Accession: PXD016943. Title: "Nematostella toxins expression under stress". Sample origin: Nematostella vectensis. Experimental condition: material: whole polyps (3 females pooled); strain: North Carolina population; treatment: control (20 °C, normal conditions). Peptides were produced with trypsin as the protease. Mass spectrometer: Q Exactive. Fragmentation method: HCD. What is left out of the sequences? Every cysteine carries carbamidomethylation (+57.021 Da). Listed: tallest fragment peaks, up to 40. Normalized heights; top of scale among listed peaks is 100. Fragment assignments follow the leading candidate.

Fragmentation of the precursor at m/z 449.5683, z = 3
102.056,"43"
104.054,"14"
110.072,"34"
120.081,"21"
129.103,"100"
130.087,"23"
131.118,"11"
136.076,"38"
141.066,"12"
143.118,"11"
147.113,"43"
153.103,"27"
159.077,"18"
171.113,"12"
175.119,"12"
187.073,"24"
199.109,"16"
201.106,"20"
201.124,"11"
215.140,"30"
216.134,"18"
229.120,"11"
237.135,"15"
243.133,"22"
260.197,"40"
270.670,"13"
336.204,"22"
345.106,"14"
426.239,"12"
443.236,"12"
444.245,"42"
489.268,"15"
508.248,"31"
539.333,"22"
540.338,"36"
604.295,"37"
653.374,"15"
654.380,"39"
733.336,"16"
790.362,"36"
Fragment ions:
- 129.103: y1-H2O
- 102.056: imm(E)
- 147.113: y1
- 444.245: b4
- 260.197: y2
- 604.295: y5
- 790.362: y7
- 130.087: y1-NH3
- 216.134: b2
- 199.109: b2-NH3
- 733.336: y6
- 489.268: y4
- 345.106: DND internal
- 426.239: b4-H2O
Top candidate: SKVEIGEDNDIK, 99%
Modifications: none
Formula: C56H95N15O23
Mass error: +7.8 ppm
Intensity explained: 46%
Bond coverage: 8 of 11
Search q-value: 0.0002
Protein's organism: Nematostella vectensis
Neutral mass: 1345.683 Da